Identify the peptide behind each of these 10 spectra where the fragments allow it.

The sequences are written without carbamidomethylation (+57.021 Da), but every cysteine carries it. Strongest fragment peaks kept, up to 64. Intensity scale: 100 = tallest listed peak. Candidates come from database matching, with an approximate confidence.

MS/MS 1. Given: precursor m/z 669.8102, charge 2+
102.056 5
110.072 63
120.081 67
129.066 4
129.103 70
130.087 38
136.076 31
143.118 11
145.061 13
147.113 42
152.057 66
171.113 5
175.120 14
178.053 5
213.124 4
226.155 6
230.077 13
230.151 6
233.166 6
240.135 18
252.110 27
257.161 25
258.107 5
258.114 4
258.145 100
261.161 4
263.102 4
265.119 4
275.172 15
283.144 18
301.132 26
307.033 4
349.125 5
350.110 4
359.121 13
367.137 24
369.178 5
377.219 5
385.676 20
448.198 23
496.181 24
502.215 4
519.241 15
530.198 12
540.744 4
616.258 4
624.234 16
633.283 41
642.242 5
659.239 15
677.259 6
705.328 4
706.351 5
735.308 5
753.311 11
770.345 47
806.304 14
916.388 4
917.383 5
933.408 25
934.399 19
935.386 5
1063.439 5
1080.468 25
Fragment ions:
y1 +K: 147.113
y2 +Q: 275.172
y4 +DE: 519.241
y5 +N: 633.283
y6 +H: 770.345
y6++: 385.676
y7 +Y: 933.408
y8 +F: 1080.468
y8++: 540.744
b2 +SG: 145.061
b3 +I: 258.145
b6 +FYH: 705.328
b8 +ND: 934.399
b9 +E: 1063.439
y1-H2O: 129.103
y1-NH3: 130.087
y2-H2O: 257.161
y4-NH3: 502.215
y5-NH3: 616.258
y6-NH3: 753.311
b3-H2O: 240.135
b8-H2O: 916.388
b8-NH3: 917.383
a3: 230.151
int(GI-CO): 143.118
int(GI): 171.113
int(ND): 230.077
int(IF-CO): 233.166
int(HN): 252.110
int(EQ): 258.107
int(IF): 261.161
int(YH): 301.132
int(NDE): 359.121
int(HND): 367.137
int(FYH): 448.198
int(HNDE): 496.181
int(YHND): 530.198
imm E: 102.056
imm H: 110.072
imm F: 120.081
imm Y: 136.076
What it could be:
- SGIFYHNDEQK with an M+1 precursor (0.99)

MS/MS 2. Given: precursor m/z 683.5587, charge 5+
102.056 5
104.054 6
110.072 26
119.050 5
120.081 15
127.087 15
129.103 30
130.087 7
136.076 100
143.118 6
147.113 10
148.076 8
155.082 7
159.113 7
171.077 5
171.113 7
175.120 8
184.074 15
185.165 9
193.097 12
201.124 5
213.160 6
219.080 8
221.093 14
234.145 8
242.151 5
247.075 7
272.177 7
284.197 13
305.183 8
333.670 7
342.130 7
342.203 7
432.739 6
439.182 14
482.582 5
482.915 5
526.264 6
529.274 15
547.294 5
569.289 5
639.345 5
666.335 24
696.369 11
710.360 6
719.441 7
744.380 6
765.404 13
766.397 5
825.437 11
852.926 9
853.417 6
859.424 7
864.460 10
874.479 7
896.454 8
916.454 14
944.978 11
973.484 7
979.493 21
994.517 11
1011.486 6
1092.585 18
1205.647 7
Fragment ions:
y1 +K: 147.113
y2 +S: 234.145
y3 +A: 305.183
y5 +SH: 529.274
y6 +H: 666.335
y6++: 333.670
y7 +V: 765.404
y8 +V: 864.460
y8++: 432.739
y9 +D: 979.493
y10 +L: 1092.585
y11 +L: 1205.647
y17++: 874.479
y30^5: 639.345
b2 +YG: 221.093
y1-H2O: 129.103
y1-NH3: 130.087
b9-H2O: 1011.486
a2: 193.097
int(GP-CO): 127.087
int(GI-CO): 143.118
int(GP): 155.082
int(GI): 171.113
int(LV-CO): 185.165
int(LV): 213.160
int(GIA): 242.151
int(IAV): 284.197
int(PED): 342.130
int(ELV): 342.203
int(PPED): 439.182
imm E: 102.056
imm M: 104.054
imm H: 110.072
imm Y: 136.076
What it could be:
- YGPPEDLKELVDTAHAMGIAVLLDVVHSHASK with an M+1 precursor (0.90)

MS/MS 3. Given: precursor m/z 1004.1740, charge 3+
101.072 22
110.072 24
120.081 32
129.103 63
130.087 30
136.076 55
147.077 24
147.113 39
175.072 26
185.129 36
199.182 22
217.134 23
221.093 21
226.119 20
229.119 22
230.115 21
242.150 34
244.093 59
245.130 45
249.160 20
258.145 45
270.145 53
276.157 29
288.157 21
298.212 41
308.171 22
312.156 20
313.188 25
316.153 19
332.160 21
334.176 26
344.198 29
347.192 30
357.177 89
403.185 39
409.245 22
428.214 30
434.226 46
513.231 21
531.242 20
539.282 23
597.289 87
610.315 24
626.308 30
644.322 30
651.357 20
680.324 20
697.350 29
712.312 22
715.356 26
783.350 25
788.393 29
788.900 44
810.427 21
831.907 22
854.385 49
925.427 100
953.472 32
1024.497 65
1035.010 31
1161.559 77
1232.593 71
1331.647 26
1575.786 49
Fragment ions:
y1 +K: 147.113
y2 +E: 276.157
y3 +A: 347.192
y4 +S: 434.226
y5 +Y: 597.289
y6 +D: 712.312
y7 +A: 783.350
y8 +A: 854.385
y9 +A: 925.427
y10 +V: 1024.497
y11 +H: 1161.559
y12 +A: 1232.593
y13 +V: 1331.647
y15 +PF: 1575.786
y15++: 788.393
y16++ +S: 831.907
y19++ +GVS: 953.472
y20++ +Y: 1035.010
b2 +SS: 175.072
b3 +L: 288.157
b4 +D: 403.185
b5 +Q: 531.242
b6 +L: 644.322
b7 +A: 715.356
y1-H2O: 129.103
y1-NH3: 130.087
y2-H2O: 258.145
b3-H2O: 270.145
b5-H2O: 513.231
b6-H2O: 626.308
b7-H2O: 697.350
b8-H2O: 810.427
a2: 147.077
int(LA): 185.129
int(PF-CO): 217.134
int(YG): 221.093
int(LD): 229.119
int(QL): 242.150
int(DQ): 244.093
int(PF): 245.130
int(LAL): 298.212
int(VAH): 308.171
int(QLA): 313.188
int(SLD): 316.153
int(SPF): 332.160
int(LYG): 334.176
int(PFV): 344.198
int(LDQ): 357.177
int(DQLA): 428.214
imm Q: 101.072
imm H: 110.072
imm F: 120.081
imm Y: 136.076
y15++ 13C: 788.900
What it could be:
- SSLDQLALLYGVSSPFVAHVAAADYSAEK with an M+1 precursor (0.99)

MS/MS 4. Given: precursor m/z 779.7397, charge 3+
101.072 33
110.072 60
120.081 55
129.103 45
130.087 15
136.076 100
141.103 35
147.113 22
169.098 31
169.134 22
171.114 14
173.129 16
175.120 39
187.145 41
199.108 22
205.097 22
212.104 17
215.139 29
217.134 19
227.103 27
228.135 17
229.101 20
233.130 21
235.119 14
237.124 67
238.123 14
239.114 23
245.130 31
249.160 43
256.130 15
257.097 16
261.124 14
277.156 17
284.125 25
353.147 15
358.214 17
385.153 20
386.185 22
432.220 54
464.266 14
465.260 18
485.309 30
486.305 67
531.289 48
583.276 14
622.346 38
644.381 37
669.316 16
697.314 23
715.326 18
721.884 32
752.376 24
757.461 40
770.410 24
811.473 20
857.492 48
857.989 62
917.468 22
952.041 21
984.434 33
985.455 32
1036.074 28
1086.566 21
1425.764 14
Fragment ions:
y1 +K: 147.113
y5: 432.220
y6 +V: 531.289
y8 +II: 757.461
y16: 1425.764
b7: 715.326
y1-H2O: 129.103
y1-NH3: 130.087
b6-H2O: 583.276
b7-H2O: 697.314
What it could be:
- ATIDAENPVPEGSAGGIIIVGGNGK with an M+1 precursor (0.90)

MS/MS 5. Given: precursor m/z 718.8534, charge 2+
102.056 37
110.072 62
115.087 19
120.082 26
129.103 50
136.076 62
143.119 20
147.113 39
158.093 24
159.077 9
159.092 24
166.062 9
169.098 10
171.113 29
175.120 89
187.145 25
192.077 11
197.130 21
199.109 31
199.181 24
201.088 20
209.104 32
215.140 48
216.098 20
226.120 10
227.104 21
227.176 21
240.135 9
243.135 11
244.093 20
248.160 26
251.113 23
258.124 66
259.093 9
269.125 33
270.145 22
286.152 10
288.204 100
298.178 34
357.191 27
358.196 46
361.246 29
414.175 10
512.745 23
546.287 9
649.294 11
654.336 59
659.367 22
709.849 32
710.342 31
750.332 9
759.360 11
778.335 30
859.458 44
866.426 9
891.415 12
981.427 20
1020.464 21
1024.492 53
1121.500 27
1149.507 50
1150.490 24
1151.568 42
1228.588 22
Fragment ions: -
What it could be: unassigned

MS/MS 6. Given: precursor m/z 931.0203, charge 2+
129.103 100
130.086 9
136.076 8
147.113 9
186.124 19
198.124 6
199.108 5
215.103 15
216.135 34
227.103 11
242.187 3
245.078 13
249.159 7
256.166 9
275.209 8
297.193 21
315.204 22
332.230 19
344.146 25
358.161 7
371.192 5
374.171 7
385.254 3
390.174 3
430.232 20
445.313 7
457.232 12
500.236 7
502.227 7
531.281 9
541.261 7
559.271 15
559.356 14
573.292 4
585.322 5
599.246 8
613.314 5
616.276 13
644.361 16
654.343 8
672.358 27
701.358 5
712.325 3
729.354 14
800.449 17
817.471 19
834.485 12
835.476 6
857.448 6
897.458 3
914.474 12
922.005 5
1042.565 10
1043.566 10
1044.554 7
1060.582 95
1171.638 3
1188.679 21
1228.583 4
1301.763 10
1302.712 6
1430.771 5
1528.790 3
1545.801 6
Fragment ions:
y1 +K: 147.113
y2 +K: 275.209
y3 +G: 332.230
y4 +I: 445.313
y5 +N: 559.356
y7 +FQ: 834.485
y9 +PE: 1060.582
y10 +K: 1188.679
y11 +L: 1301.763
b2 +SK: 216.135
b3 +V: 315.204
b4 +D: 430.232
b5 +E: 559.271
b6 +L: 672.358
b7 +K: 800.449
b13: 1528.790
y1-H2O: 129.103
y1-NH3: 130.086
y7-NH3: 817.471
y9-H2O: 1042.565
y9-NH3: 1043.566
y10-NH3: 1171.638
b2-H2O: 198.124
b2-NH3: 199.108
b3-H2O: 297.193
b5-H2O: 541.261
b6-H2O: 654.343
a5: 531.281
a6: 644.361
precursor-NH3++: 922.005
int(GK): 186.124
int(VD): 215.103
int(PE): 227.103
int(LK): 242.187
int(DE): 245.078
int(VDE): 344.146
int(DEL): 358.161
int(PEF): 374.171
int(VDEL): 457.232
int(PEFQ): 502.227
int(PEFQN): 616.276
int(PEFQNI): 729.354
What it could be:
- SKVDELKPEFQNIGKK with an M+1 precursor (0.99)

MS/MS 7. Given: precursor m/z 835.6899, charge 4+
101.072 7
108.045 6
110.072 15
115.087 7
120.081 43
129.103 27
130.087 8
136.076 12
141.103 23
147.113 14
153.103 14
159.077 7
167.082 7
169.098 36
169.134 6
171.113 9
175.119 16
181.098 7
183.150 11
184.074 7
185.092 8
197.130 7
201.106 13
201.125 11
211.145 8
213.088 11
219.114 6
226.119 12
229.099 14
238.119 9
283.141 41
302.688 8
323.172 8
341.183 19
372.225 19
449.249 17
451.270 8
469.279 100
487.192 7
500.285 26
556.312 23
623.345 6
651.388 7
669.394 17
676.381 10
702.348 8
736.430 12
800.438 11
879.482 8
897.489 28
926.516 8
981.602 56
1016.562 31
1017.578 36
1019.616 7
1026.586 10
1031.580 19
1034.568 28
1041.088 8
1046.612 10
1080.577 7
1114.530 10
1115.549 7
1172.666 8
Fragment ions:
y1 +K: 147.113
y3 +PQ: 372.225
y4 +P: 469.279
y5 +S: 556.312
y6 +L: 669.394
y7 +M: 800.438
y8 +P: 897.489
y8++: 449.249
y19+++: 676.381
b2 +AS: 159.077
b10: 1114.530
b20++: 1080.577
y1-H2O: 129.103
y1-NH3: 130.087
y6-H2O: 651.388
y8-H2O: 879.482
b4-H3PO4: 341.183
b9-H3PO4++: 451.270
b10-H3PO4: 1016.562
b18-H3PO4++: 926.516
b20-H3PO4++: 1031.580
int(PAN): 283.141
int(PPQ): 323.172
imm Q: 101.072
What it could be:
- ASLS[Phospho]PRPLPDPTSPSRPLPIPANPMLSPPQK with an M+1 precursor (0.80)
- ASLSPRPLPDPTS[Phospho]PSRPLPIPANPMLSPPQK with an M+1 precursor (0.05)
Same sequence; the site is what is uncertain.

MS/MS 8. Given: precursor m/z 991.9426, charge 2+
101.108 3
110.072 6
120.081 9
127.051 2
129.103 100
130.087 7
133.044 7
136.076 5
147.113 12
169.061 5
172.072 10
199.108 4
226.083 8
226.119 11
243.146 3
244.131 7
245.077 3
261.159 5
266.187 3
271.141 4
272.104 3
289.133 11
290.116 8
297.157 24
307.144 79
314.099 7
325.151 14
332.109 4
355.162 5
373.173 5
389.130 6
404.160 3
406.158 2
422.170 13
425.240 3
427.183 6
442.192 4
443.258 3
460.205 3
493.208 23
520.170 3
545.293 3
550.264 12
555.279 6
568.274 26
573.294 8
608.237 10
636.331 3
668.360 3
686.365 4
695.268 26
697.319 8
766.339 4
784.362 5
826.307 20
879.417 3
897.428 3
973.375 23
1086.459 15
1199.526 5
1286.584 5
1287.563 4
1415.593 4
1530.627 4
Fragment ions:
y1 +K: 147.113
y2 +C: 307.144
y3 +D: 422.170
y4 +A: 493.208
y5 +D: 608.237
y6 +S: 695.268
y7 +M: 826.307
y8 +F: 973.375
y9 +L: 1086.459
y11 +SI: 1286.584
y15++: 879.417
b2 +AN[Ammonia-loss]: 169.061
b3 +G: 226.083
b4 +V: 325.151
b6 +KD: 568.274
b7 +E: 697.319
b9 +SI: 897.428
y1-H2O: 129.103
y1-NH3: 130.087
y2-H2O: 289.133
y2-NH3: 290.116
y3-H2O: 404.160
b6-H2O: 550.264
b8-H2O: 766.339
a4: 297.157
int(KD): 244.131
int(DE): 245.077
int(LF): 261.159
int(DES-H2O): 314.099
int(DES): 332.109
int(KDE-H2O): 355.162
int(KDE): 373.173
int(SDAD): 389.130
int(KDES): 460.205
imm K: 101.108
imm F: 120.081
imm C(cam): 133.044
What it could be:
- AN[Ammonia-loss]GVKDESILFMSDADCK (0.75)

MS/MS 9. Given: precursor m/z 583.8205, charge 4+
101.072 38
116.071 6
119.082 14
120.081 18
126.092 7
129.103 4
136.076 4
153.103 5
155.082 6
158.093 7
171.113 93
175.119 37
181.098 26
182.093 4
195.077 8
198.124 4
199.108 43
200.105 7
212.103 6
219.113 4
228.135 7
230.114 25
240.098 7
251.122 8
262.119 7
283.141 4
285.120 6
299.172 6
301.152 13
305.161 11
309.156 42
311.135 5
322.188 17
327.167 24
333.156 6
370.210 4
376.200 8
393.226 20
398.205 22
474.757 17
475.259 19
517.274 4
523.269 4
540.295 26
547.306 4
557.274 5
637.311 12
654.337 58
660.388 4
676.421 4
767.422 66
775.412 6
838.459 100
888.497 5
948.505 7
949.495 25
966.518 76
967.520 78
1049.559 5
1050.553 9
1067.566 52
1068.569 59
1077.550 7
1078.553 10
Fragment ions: -
What it could be: none found

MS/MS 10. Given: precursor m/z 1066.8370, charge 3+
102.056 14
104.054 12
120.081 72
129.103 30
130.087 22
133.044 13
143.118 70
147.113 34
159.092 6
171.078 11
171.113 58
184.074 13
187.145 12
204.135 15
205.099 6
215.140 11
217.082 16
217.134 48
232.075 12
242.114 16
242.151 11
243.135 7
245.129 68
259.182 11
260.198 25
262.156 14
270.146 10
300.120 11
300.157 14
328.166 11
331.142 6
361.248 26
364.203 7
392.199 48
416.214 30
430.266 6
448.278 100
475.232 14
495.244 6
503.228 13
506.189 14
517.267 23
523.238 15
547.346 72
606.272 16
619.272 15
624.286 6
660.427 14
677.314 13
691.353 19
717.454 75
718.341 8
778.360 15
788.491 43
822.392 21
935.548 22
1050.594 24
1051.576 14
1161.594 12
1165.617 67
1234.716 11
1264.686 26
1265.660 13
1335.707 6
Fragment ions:
y1 +K: 147.113
y2 +L: 260.198
y3 +T: 361.248
y4 +S: 448.278
y5 +V: 547.346
y6 +I: 660.427
y7 +G: 717.454
y8 +A: 788.491
y9 +F: 935.548
y10 +D: 1050.594
y11 +D: 1165.617
y12 +V: 1264.686
y13 +A: 1335.707
b2 +GL: 171.113
b3 +E: 300.157
b6 +PFF: 691.353
b7 +M: 822.392
y1-H2O: 129.103
y1-NH3: 130.087
y4-H2O: 430.266
a2: 143.118
int(TL-CO): 187.145
int(TL): 215.140
int(TD): 217.082
int(PF-CO): 217.134
int(CA): 232.075
int(AGI): 242.151
int(LE): 243.135
int(PF): 245.129
int(CAV): 331.142
int(PFF): 392.199
int(PFFM): 523.238
int(PFFMT): 624.286
imm E: 102.056
imm M: 104.054
imm F: 120.081
imm C(cam): 133.044
What it could be:
- GLEPFFMTATMGTTDTCAVDDFAGIVSTLK with an M+2 precursor (0.99)

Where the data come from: Sample source (organism): Neurospora crassa. Proteins were proteolysed with trypsin. Acquired on Q Exactive.